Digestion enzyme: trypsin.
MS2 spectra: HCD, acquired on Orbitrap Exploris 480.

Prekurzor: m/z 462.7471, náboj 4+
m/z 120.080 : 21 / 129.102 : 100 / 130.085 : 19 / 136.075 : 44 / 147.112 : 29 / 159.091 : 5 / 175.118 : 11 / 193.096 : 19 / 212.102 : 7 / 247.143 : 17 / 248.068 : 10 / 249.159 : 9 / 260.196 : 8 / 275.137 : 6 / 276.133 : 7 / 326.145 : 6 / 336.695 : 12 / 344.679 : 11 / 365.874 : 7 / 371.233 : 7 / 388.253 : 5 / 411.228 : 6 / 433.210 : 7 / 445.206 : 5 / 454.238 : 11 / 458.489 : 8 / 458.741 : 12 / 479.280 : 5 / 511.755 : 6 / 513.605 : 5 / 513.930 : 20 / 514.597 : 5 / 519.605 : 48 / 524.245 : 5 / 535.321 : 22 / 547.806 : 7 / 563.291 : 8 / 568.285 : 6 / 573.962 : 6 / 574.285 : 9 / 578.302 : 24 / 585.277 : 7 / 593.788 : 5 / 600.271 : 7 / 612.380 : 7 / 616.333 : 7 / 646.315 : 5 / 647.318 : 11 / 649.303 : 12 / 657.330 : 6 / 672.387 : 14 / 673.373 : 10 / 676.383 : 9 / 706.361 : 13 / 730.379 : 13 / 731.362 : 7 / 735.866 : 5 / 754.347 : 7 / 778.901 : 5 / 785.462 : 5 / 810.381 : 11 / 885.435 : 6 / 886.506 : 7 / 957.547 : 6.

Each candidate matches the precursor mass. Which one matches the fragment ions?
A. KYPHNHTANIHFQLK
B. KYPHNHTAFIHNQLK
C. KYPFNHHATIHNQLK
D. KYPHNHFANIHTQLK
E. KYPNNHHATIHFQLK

E
The counts of b and y ions that match are 12 for A, 7 for B, 7 for C, 7 for D and 18 for E.

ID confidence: confident, 99%
What each peak is: y1 (147.112); y2 (260.196); y3 (388.253); y4 (535.321); y5 (672.387); y5^2+ (336.695); y6 (785.462); y7 (886.506); y8 (957.547); y8^2+ (479.280); y9^2+ (547.806); y10^2+ (616.333); y10^3+ (411.228); y12^2+ (730.379); y13^2+ (778.901); y13^3+ (519.605); y14^3+ (573.962); b11^2+ (657.330); y1-H2O (129.102); y1-NH3 (130.085); y3-NH3 (371.233); b2-NH3 (275.137); b5-NH3 (600.271); precursor-NH3^4+ (458.489); int(PN) (212.102); int(FQ) (276.133); int(PNN) (326.145); immonium F (120.080); immonium Y (136.075); precursor-NH3^4+ 13C (458.741)